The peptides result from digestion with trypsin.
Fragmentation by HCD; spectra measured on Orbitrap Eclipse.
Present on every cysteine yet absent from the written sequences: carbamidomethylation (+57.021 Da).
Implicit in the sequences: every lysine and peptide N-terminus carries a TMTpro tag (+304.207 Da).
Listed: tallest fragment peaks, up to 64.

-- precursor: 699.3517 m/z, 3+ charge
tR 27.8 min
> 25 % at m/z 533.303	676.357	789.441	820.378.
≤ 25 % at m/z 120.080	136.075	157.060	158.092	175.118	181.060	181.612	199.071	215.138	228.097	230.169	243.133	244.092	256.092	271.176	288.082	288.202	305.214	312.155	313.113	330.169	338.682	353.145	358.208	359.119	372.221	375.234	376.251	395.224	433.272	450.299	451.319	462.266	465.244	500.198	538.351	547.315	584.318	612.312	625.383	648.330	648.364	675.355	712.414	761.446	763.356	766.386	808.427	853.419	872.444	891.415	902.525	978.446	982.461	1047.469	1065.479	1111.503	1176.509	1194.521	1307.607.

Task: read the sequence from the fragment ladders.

A precursor at m/z 699.3517 with charge 3+ means a neutral mass of 2095.033 Da.

The y series is read from the C-terminus and starts from water plus a proton (19.018):
y1 175.118: +156.100 = R
y2 288.202: +113.084 = L/I
y3 375.234: +87.032 = S
y4 462.266: +87.032 = S
y5 533.303: +71.037 = A
y6 648.330: +115.027 = D
y7 763.356: +115.026 = D
y8 820.378: +57.022 = G
y9 891.415: +71.037 = A
y10 978.446: +87.031 = S
y11 1065.479: +87.033 = S
y12 1194.521: +129.042 = E
y13 1307.607: +113.086 = L/I
Final y -> MH+: 788.43 = unidentified residues

Starting from a proton (1.007), the b series reads from the N-terminus:
b1 376.251: +375.244 = A with the terminal +304.21
b2 433.272: +57.021 = G
b3 547.315: +114.043 = N
b4 676.357: +129.042 = E
b5 789.441: +113.084 = L/I
b6 902.525: +113.084 = L/I

Matched peptide: AGNELLESSAGDDASSLR. Calculated mass: 2095.035 Da. The mass differences alone cannot distinguish L from I.

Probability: 99%
Annotated peaks: 158.09 -> y(1)-NH3, 175.12 -> y(1), 215.14 -> int. EL-CO, 243.13 -> int. EL, 244.09 -> int. NE, 271.18 -> y(2)-NH3, 288.08 -> int. GDD, 288.20 -> y(2), 305.21 -> cleaved tag, 358.21 -> y(3)-NH3, 359.12 -> int. AGDD, 375.23 -> y(3), 376.25 -> b(1), 433.27 -> b(2), 462.27 -> y(4), 533.30 -> y(5), 547.32 -> b(3), 648.33 -> y(6), 648.36 -> a(4), 676.36 -> b(4), 761.45 -> a(5), 763.36 -> y(7), 789.44 -> b(5), 820.38 -> y(8), 891.42 -> y(9), 902.53 -> b(6), 978.45 -> y(10), 1047.47 -> y(11)-H2O, 1065.48 -> y(11), 1176.51 -> y(12)-H2O, 1194.52 -> y(12), 1307.61 -> y(13)